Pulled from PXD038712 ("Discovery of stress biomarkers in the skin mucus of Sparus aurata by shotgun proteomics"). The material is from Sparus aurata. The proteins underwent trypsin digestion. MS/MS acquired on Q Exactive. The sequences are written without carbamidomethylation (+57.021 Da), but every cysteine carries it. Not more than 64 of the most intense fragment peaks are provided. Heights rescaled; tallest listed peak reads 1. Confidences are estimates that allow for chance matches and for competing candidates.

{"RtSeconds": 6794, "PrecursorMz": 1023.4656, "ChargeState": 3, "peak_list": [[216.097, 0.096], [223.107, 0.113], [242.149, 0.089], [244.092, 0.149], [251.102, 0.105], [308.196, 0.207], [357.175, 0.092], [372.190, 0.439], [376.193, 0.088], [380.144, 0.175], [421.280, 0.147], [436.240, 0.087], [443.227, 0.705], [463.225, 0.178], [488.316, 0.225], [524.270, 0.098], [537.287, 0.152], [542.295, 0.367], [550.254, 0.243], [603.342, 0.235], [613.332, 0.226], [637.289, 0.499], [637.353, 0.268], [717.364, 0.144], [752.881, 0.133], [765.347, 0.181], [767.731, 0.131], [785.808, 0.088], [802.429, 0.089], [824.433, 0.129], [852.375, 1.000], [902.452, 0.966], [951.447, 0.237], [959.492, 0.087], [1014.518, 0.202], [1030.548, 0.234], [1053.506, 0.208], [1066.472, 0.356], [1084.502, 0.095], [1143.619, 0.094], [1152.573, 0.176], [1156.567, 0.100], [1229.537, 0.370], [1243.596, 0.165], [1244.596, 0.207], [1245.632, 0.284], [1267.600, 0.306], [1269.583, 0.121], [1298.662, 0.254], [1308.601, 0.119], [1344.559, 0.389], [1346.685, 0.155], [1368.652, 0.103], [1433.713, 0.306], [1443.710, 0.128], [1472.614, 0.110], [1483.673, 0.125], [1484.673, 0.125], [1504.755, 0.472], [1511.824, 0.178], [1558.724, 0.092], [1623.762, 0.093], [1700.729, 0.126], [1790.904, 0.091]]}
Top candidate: SEPPIITGDTEEVDLQDYDVSQSSSSGGR (high)
PTMs: none
Chemical formula: C126H198N34O55
Cleavages seen: 16 of 28
Source protein: DnaJ homolog subfamily A member 2 (DNAJA2, A0A671TQJ4)
Organism: Sparus aurata
Observed mass: 3067.375 Da
Order not shown by the fragments: S1-I5, T7-E12, S26-R29
Fragment matches:
int(PPI): 308.196
int(DLQ): 357.175
y4: 376.193
int(PPII): 421.280
y5: 463.225
b5: 524.270
y6: 550.254
y7: 637.289
b6: 637.353
y8: 765.347
y9: 852.375
y10: 951.447
y11: 1066.472
y12: 1229.537
b12: 1269.583
y13: 1344.559
b13: 1368.652
y14: 1472.614
b14: 1483.673
b14 isotope: 1484.673
y16: 1700.729